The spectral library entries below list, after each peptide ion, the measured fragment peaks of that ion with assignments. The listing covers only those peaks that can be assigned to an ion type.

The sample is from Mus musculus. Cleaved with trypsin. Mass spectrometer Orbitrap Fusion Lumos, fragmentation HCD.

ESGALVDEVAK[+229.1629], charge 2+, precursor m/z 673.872
157.133	3	internal AL-28
185.128	2	internal AL
185.165	5	internal LV-28
189.087	1	a2
199.071	5	b2-18
213.160	2	internal LV
215.103	3	internal VD
216.098	11	internal SGA
217.082	3	b2
229.118	1	internal EV
230.170	21	tag ion
242.150	5	internal GAL
245.077	5	internal DE
256.093	10	b3-18
274.104	12	b3
317.146	8	a4
327.130	30	b4-18
328.187	3	internal LVD
329.182	6	internal SGAL
344.145	7	internal VDE
345.141	16	b4
376.276	38	y1
430.230	8	a5
440.214	9	b5-18
447.313	68	y2
457.230	2	internal LVDE
458.225	7	b5
539.283	2	b6-18
546.382	38	y3
657.413	9	y4-18
772.440	5	y5-18
790.451	100	y5
871.510	3	y6-18
889.520	55	y6
1002.603	17	y7
1130.660	2	y9
Confidence: firm

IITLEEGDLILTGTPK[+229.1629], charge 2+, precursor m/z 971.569
187.144	9	internal IT-28
197.129	3	internal IT-18
199.181	12	a2
215.139	13	internal IT
227.175	13	b2
230.170	13	tag ion
241.082	3	internal EE-18
243.134	6	internal LE
259.093	4	internal EE
286.140	2	internal GDL
302.099	4	internal EGD
310.213	16	b3-18
328.223	14	b3
344.182	8	internal TLE
372.177	4	internal LEE
376.276	12	y1
399.224	3	internal GDLI
415.183	4	internal EGDL
423.297	5	b4-18
431.141	4	internal EEGD
441.308	3	b4
457.266	6	internal ITLE
473.225	4	internal TLEE
473.329	100	y2
570.350	4	b5
574.377	9	y3
613.388	6	y4-18
631.398	32	y4
714.435	5	y5-18
732.446	37	y5
827.519	8	y6-18
845.530	44	y6
853.430	6	b8-18
871.441	11	b8
940.603	3	y7-18
958.613	17	y7
966.514	2	b9-18
1071.697	6	y8
1243.746	6	y10
1372.789	4	y11
Confidence: firm

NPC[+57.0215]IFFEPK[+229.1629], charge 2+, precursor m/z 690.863
120.081	4	imm F
133.043	10	imm C(cam)
184.108	3	a2
195.076	4	b2-17
212.103	4	b2
230.096	5	internal PC[+57.0215]-28
230.170	12	tag ion
246.127	11	internal C[+57.0215]I-28
258.091	13	internal PC[+57.0215]
261.160	2	internal IF
267.149	3	internal FF-28
274.122	4	internal C[+57.0215]I
277.119	1	internal FE
295.144	3	internal FF
354.123	2	b3-18
355.107	18	b3-17
371.175	7	internal PC[+57.0215]I
372.134	19	b3
376.276	13	y1
421.191	2	internal C[+57.0215]IF
457.223	1	a4
468.192	3	b4-17
473.329	100	y2
485.218	2	b4
518.244	2	internal PC[+57.0215]IF
584.361	14	y3-18
602.371	12	y3
615.260	1	b5-17
749.440	20	y4
878.498	2	y5-18
896.508	28	y5
1009.592	9	y6
1169.622	2	y7
Confidence: firm

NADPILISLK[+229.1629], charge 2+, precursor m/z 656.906
158.092	6	a2
169.061	14	b2-17
183.149	34	internal PI-28
185.092	3	internal DP-28
186.087	23	b2
199.181	5	internal IL-28
201.123	2	internal IS
211.144	30	internal PI
213.087	5	internal DP
227.176	3	internal IL
230.170	23	tag ion
283.104	6	b3-18
284.088	5	b3-17
301.115	14	b3
324.228	20	internal PIL
326.171	10	internal DPI
359.250	2	y1-17
376.276	52	y1
381.141	4	b4-17
398.167	11	b4
437.313	2	internal PILI
439.255	4	internal DPIL
489.360	25	y2
494.225	2	b5-17
511.252	5	b5
558.381	2	y3-18
576.392	100	y3
624.335	4	b6
671.466	2	y4-18
689.476	75	y4
802.560	54	y5
915.644	8	y6
1012.697	24	y7
1127.720	2	y8
Confidence: firm

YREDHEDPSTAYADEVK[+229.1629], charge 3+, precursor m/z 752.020
136.076	23	imm Y
167.081	6	internal PS-18
185.092	4	internal PS
207.113	9	internal AY-28
230.170	24	tag ion
235.107	4	internal AY
245.076	4	internal ED
268.129	10	internal PST-18
286.140	4	internal PST
303.145	5	b2-17
351.154	9	b5(2+)
376.276	58	y1
415.676	7	b6(2+)
464.183	8	b7-18(2+)
473.189	72	b7(2+)
475.344	37	y2
521.715	12	b8(2+)
556.226	11	b9-18(2+)
564.241	33	b4
586.376	9	y3-18
604.387	35	y3
606.750	16	b10-18(2+)
607.251	24	b10-18(2+)+i
615.756	4	b10(2+)
642.269	9	b11-18(2+)
642.770	14	b11-18(2+)+i
701.300	15	b5
719.414	49	y4
790.451	48	y5
802.348	6	a6
830.343	17	b6
927.358	5	b7-18
928.351	7	b7-17
945.369	100	b7
953.514	23	y6
1024.551	8	y7
1125.599	5	y8
1273.543	6	a11
1301.540	4	b11
Confidence: firm

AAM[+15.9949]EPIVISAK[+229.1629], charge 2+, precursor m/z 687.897
143.082	4	b2
183.149	23	internal PI-28
211.144	25	internal PI
219.080	4	internal AM[+15.9949]
226.119	5	b3-64
227.103	2	internal EP
230.170	15	tag ion
249.090	6	internal M[+15.9949]E-28
259.075	10	internal M[+15.9949]E-18
277.086	22	internal M[+15.9949]E
290.117	20	b3
310.213	20	internal PIV
348.123	7	internal AM[+15.9949]E
355.162	8	b4-64
356.128	4	internal M[+15.9949]EP-18
374.138	4	internal M[+15.9949]EP
376.276	30	y1
391.165	4	a4
419.160	9	b4
423.297	4	internal PIVI
439.256	2	internal EPIV
447.313	30	y2
452.215	3	b5-64
487.222	4	internal M[+15.9949]EPI
516.212	3	b5
516.335	2	y3-18
534.346	100	y3
629.297	4	b6
629.419	3	y4-18
647.429	98	y4
746.498	66	y5
859.581	18	y6
938.623	3	y7-18
956.634	83	y7
1067.666	6	y8-18
1085.677	9	y8
Confidence: firm